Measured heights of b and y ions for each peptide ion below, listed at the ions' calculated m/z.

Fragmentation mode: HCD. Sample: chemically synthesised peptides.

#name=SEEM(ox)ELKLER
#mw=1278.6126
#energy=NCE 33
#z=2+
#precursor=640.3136
175.1190 | 740 (y1)
217.0819 | 1000 (b2)
304.1616 | 240 (y2)
346.1245 | 460 (b3)
417.2456 | 650 (y3)
467.7549 | 360 (y7++)
493.1599 | 120 (b4)
532.2762 | 690 (y8++)
545.3406 | 870 (y4)
596.7975 | 150 (y9++)
622.2025 | 140 (b5)
658.4246 | 710 (y5)
735.2866 | 70 (b6)
787.4672 | 650 (y6)
934.5026 | 310 (y7)
976.4656 | 70 (b8)
1063.5452 | 330 (y8)
1105.5082 | 70 (b9)

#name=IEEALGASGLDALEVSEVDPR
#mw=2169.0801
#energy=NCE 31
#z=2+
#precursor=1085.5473
175.1190 | 40 (y1)
243.1339 | 100 (b2)
272.1717 | 1000 (y2)
372.1765 | 80 (b3)
387.1987 | 10 (y3)
443.2137 | 120 (b4)
486.2671 | 10 (y4)
556.2977 | 10 (b5)
613.3192 | 10 (b6)
615.3097 | 20 (y5)
684.3563 | 20 (b7)
702.3417 | 60 (y6)
801.4101 | 50 (y7)
930.4527 | 50 (y8)
1043.5367 | 30 (y9)
1114.5739 | 70 (y10)
1229.6008 | 70 (y11)
1342.6849 | 10 (y12)
1399.7063 | 80 (y13)
1486.7384 | 110 (y14)
1557.7755 | 40 (y15)
1614.7970 | 110 (y16)
1727.8810 | 20 (y17)

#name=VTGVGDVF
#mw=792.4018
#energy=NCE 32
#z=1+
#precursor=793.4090
166.0863 | 118 (y1)
201.1234 | 737 (b2)
258.1448 | 829 (b3)
265.1547 | 355 (y2)
357.2133 | 421 (b4)
529.2617 | 1000 (b6)
536.2715 | 145 (y5)
628.3301 | 250 (b7)

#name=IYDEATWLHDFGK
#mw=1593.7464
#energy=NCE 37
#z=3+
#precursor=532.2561
147.1128 | 216 (y1)
204.1343 | 432 (y2)
277.1547 | 135 (b2)
302.1479 | 54 (y5++)
351.2027 | 729 (y3)
358.6899 | 27 (y6++)
392.1816 | 54 (b3)
451.7296 | 108 (y7++)
466.2296 | 567 (y4)
502.2534 | 135 (y8++)
537.7720 | 81 (y9++)
602.2933 | 27 (y10++)
603.2885 | 1000 (y5)
659.8068 | 54 (y11++)
716.3726 | 595 (y6)
902.4519 | 351 (y7)
1003.4996 | 270 (y8)
1074.5367 | 162 (y9)
1203.5793 | 54 (y10)
1318.6062 | 54 (y11)

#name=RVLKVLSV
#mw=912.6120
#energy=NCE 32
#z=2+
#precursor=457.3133
118.0863 | 170 (y1)
205.1183 | 1000 (y2)
249.1815 | 20 (b4++)
256.1768 | 40 (b2)
298.7158 | 210 (b5++)
318.2024 | 70 (y3)
355.2578 | 480 (b6++)
369.2609 | 240 (b3)
398.7738 | 270 (b7++)
497.3558 | 740 (b4)
545.3657 | 20 (y5)
596.4243 | 800 (b5)
709.5083 | 650 (b6)
796.5403 | 40 (b7)

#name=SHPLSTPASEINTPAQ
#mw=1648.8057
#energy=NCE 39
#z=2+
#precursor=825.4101
147.0764 | 860 (y1)
218.1135 | 630 (y2)
225.0982 | 940 (b2)
315.1663 | 1000 (y3)
322.1510 | 160 (b3)
396.2060 | 10 (b8++)
416.2140 | 120 (y4)
435.2350 | 250 (b4)
439.7220 | 10 (b9++)
522.2671 | 70 (b5)
623.3148 | 120 (b6)
668.3306 | 20 (b13++)
791.4046 | 50 (b8)
878.4366 | 50 (b9)
1007.4792 | 130 (b10)
1120.5634 | 30 (b11)
1234.6062 | 30 (b12)

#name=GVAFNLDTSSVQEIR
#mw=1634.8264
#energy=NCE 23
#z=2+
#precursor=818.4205
157.0972 | 50 (b2)
175.1190 | 100 (y1)
228.1343 | 200 (b3)
288.2030 | 70 (y2)
375.2027 | 80 (b4)
417.2456 | 80 (y3)
489.2456 | 60 (b5)
545.3042 | 160 (y4)
602.3297 | 100 (b6)
631.3228 | 30 (y11++)
644.3726 | 60 (y5)
704.8570 | 160 (y12++)
717.3566 | 50 (b7)
731.4046 | 150 (y6)
740.3755 | 100 (y13++)
818.4366 | 1000 (y7)
905.4363 | 30 (b9)
919.4843 | 220 (y8)
1034.5112 | 490 (y9)
1091.5367 | 10 (b11)
1147.5953 | 200 (y10)
1219.5953 | 10 (b12)
1261.6383 | 210 (y11)
1348.6379 | 10 (b13)
1408.7067 | 40 (y12)
1461.7220 | 20 (b14)
1479.7438 | 10 (y13)

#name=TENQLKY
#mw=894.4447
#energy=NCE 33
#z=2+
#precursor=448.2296
182.0812 | 840 (y1)
231.0975 | 790 (b2)
276.1630 | 50 (y4++)
310.1761 | 1000 (y2)
333.1845 | 10 (y5++)
345.1405 | 130 (b3)
423.2602 | 300 (y3)
473.1991 | 230 (b4)
551.3188 | 150 (y4)
586.2831 | 80 (b5)
665.3617 | 620 (y5)
794.4043 | 190 (y6)